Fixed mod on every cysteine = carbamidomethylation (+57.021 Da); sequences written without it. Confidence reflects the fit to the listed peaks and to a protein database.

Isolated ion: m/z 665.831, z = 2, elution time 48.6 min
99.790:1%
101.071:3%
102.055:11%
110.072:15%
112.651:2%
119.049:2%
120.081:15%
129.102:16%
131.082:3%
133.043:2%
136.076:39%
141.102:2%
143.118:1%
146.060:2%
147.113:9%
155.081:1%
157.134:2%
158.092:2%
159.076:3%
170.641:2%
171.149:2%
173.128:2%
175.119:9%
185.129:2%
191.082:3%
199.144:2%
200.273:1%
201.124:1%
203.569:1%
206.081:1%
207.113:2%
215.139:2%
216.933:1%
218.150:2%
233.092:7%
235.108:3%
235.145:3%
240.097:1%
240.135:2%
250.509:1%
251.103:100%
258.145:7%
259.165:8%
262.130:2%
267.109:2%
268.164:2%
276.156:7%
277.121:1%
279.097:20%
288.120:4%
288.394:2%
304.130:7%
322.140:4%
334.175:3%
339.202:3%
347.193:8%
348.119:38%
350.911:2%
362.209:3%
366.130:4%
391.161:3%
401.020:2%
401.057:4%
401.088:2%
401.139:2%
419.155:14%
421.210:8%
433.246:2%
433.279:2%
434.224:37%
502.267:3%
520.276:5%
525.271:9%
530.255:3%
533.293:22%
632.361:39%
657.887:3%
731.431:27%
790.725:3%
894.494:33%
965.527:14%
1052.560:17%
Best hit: DYSAYVVVSAEK - 99%
Share of listed intensity explained: 76%
Bond coverage: 10 of 11
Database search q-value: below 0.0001
Observed mass: 1329.647 Da
Peak labels: {"E immonium": 102.055, "y1-H2O": 129.102, "internal-SA-CO": 131.082, "Y immonium": 136.076, "y1": 147.113, "internal-SA": 159.076, "internal-VV-CO": 171.149, "internal-VV": 199.144, "internal-AY-CO": 207.113, "internal-AY": 235.108, "a2": 251.103, "y2-H2O": 258.145, "y2": 276.156, "b2": 279.097, "internal-SAE": 288.120, "internal-YSA-H2O": 304.130, "internal-YSA": 322.140, "internal-AYV": 334.175, "y3": 347.193, "b3-H2O": 348.119, "internal-YVV": 362.209, "b3": 366.130, "b4-H2O": 419.155, "internal-SAYV": 421.210, "internal-AYVV": 433.246, "y4": 434.224, "y5": 533.293, "y6": 632.361, "y7": 731.431, "y8": 894.494, "y9": 965.527, "y10": 1052.560}

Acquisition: organism=Schistosoma mansoni. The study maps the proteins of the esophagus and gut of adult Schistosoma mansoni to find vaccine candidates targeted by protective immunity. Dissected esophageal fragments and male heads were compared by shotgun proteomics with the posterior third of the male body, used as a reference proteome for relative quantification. Sample details: material: esophageal fragment; time: adult, 45 days after mouse infection. The peptides result from digestion with trypsin.